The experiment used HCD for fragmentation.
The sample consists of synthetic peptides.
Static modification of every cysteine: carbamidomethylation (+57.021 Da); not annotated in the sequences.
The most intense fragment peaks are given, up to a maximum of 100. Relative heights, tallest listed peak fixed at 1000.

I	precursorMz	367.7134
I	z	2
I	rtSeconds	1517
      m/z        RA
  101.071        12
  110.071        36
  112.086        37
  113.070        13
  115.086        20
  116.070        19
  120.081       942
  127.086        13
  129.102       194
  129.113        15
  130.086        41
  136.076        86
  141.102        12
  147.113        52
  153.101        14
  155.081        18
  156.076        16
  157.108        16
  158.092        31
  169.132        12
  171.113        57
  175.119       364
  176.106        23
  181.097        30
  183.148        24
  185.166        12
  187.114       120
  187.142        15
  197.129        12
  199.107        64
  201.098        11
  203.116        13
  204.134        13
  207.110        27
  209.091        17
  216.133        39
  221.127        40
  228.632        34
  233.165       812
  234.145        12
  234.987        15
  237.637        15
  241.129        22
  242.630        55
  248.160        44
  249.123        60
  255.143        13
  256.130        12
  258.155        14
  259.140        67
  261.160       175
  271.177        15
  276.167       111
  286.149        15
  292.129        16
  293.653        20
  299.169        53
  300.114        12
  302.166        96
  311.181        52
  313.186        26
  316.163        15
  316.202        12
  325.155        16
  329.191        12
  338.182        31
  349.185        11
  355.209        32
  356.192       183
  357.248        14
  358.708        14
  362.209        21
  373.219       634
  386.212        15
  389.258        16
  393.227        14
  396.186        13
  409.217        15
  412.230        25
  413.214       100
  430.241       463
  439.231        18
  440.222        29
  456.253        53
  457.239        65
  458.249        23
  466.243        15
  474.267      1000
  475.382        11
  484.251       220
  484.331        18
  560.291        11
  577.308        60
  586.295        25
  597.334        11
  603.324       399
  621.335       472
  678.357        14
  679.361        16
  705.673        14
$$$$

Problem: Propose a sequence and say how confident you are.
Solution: {"LFTPTR": "confident, 98%"}

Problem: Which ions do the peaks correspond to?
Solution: [(175.119, "y1"), (276.167, "y2"), (373.219, "y3"), (474.267, "y4"), (237.637, "y4++"), (621.335, "y5"), (261.160, "b2"), (362.209, "b3"), (157.108, "y1-H2O"), (158.092, "y1-NH3"), (258.155, "y2-H2O"), (259.140, "y2-NH3"), (355.209, "y3-H2O"), (356.192, "y3-NH3"), (456.253, "y4-H2O"), (457.239, "y4-NH3"), (228.632, "y4-H2O++"), (603.324, "y5-H2O"), (302.166, "y5-H2O++"), (233.165, "a2"), (358.708, "prec-H2O++"), (171.113, "internal TP-CO"), (181.097, "internal TP-H2O"), (199.107, "internal TP"), (221.127, "internal FT-CO"), (249.123, "internal FT"), (112.086, "imm. R-NH3"), (120.081, "imm. F"), (129.113, "imm. R")]

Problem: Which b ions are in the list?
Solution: b2 and b3.

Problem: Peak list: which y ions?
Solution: y1, y2, y3, y4 and y5.

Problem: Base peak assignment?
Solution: mz=474.267; ion=y4; description=the last 4 residues (TPTR), charge 1+